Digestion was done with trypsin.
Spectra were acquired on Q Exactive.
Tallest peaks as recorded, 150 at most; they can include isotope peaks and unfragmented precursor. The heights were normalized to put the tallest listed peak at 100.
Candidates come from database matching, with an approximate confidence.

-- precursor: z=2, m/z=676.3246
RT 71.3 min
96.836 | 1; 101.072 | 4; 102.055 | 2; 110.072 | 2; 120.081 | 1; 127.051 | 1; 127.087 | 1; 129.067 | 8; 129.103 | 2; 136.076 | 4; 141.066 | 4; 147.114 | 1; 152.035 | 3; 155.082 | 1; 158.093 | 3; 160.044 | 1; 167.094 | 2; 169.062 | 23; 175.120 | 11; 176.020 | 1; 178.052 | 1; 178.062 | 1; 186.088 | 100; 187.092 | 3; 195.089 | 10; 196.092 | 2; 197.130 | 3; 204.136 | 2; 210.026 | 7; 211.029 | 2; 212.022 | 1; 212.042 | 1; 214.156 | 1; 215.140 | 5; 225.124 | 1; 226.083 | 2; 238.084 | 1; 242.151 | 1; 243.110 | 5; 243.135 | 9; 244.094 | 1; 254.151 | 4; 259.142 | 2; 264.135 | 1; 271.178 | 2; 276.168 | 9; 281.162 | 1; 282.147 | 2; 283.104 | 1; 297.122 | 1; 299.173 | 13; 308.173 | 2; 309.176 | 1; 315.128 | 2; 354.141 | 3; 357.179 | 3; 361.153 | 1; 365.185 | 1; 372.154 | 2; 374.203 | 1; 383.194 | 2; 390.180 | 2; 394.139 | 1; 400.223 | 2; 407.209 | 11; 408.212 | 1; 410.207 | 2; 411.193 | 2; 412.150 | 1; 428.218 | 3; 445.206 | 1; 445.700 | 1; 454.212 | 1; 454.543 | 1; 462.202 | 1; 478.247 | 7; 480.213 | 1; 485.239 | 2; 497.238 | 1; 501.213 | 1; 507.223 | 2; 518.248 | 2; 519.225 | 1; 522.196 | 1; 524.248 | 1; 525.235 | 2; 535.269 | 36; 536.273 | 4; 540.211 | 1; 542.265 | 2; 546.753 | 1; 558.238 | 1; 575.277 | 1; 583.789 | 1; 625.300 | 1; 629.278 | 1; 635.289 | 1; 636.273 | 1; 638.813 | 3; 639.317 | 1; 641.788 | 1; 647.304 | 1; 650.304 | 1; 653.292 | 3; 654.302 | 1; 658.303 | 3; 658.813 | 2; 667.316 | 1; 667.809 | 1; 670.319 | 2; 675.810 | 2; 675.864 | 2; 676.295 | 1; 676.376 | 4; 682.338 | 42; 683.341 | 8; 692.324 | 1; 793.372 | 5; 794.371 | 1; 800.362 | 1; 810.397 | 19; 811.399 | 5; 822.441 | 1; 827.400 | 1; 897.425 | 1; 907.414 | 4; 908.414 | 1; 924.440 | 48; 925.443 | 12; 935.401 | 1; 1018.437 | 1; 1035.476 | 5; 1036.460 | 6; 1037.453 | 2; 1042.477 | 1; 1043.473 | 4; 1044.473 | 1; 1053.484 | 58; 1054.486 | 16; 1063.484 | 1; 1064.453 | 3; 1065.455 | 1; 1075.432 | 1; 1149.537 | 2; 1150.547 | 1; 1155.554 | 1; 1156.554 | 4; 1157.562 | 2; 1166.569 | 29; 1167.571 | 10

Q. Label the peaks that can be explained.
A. y1 +R at 175.120 | y2 +T at 276.168 | y3 +M at 407.209 | y4 +A at 478.247 | y5 +G at 535.269 | y6 +F at 682.338 | y7 +Q at 810.397 | y8 +N at 924.440 | y9 +E at 1053.484 | y10 +I at 1166.569 | y10 2+ at 583.789 | b2 +GQ at 186.088 | b3 +I at 299.173 | b4 +E at 428.218 | b5 +N at 542.265 | b6 +Q at 670.319 | y2-NH3 at 259.142 | y3-NH3 at 390.180 | y7-NH3 at 793.372 | y8-NH3 at 907.414 | y8-NH3 2+ at 454.212 | y9-H2O at 1035.476 | y9-NH3 at 1036.460 | y10-NH3 at 1149.537 | y10-NH3 2+ at 575.277 | y11-H2O 2+ at 638.813 | b2-NH3 at 169.062 | b3-H2O at 281.162 | b3-NH3 at 282.147 | b4-H2O at 410.207 | b4-NH3 at 411.193 | b5-H2O at 524.248 | b5-NH3 at 525.235 | b6-NH3 at 653.292 | b7-NH3 at 800.362 | a2 at 158.093 | a3 at 271.178 | a4 at 400.223 | precursor-NH3 2+ at 667.809 | int. GA at 129.067 | int. QI-CO at 214.156 | int. IE-CO at 215.140 | int. IE-H2O at 225.124 | int. EN-H2O at 226.083 | int. QI at 242.151 | int. NQ at 243.110 | int. IE at 243.135 | int. EN at 244.094 | int. ENQ-H2O at 354.141 | int. IEN at 357.179 | int. GAMT at 361.153 | int. ENQ at 372.154 | int. QIEN at 485.239 | int. ENQF at 519.225 | Imm-Q at 101.072 | Imm-E at 102.055 | Imm-F at 120.081 | b2 iso1 at 187.092 | y3 iso1 at 408.212 | y5 iso1 at 536.273 | y11-H2O 2+ iso1 at 639.317 | y6 iso1 at 683.341 | y7-NH3 iso1 at 794.371 | y7 iso1 at 811.399 | y8-NH3 iso1 at 908.414 | y8 iso1 at 925.443 | y9 iso1 at 1054.486 | y10-NH3 iso1 at 1150.547 | y10 iso1 at 1167.571

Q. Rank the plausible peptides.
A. GQIENQFGAMTR
Match confidence: high, 99%

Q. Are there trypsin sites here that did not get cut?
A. No.

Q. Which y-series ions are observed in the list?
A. y1, y2, y3, y4, y5, y6, y7, y8, y9 and y10.

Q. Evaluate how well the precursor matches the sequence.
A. The computed m/z is 676.3248; the error is therefore -0.3 ppm.

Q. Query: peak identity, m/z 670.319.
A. m/z 670.319 is due to b6, that is, the first 6 residues (GQIENQ), charge 1+.